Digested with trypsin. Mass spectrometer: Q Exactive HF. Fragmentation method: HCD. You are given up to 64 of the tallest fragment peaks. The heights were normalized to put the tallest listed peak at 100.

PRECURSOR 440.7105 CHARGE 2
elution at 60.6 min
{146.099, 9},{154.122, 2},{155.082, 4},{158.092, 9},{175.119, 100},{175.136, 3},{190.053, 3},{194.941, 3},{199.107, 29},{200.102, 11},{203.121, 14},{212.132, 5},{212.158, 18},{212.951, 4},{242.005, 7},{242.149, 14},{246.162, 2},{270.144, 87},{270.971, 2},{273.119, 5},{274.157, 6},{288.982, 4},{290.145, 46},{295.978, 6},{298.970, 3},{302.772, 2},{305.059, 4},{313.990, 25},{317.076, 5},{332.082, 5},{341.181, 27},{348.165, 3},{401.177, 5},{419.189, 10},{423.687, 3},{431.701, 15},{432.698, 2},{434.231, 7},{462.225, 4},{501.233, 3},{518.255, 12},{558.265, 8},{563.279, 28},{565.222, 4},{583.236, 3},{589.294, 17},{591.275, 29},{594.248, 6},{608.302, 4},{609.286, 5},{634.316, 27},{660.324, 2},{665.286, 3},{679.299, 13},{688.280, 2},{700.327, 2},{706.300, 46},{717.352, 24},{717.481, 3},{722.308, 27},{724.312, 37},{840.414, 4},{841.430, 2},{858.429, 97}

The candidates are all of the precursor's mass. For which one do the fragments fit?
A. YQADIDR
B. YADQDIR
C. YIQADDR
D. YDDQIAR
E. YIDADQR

A. Matching b and y ions: 7 for A, 3 for B, 5 for C, 3 for D and 3 for E.

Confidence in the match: fairly confident
Ions assigned:
158.092 y1-NH3
175.119 y1
273.119 y2-NH3
290.145 y2
431.701 parent-H2O²⁺
501.233 y4-NH3
518.255 y4
563.279 a5
589.294 y5
591.275 b5
700.327 y6-NH3
706.300 b6
717.352 y6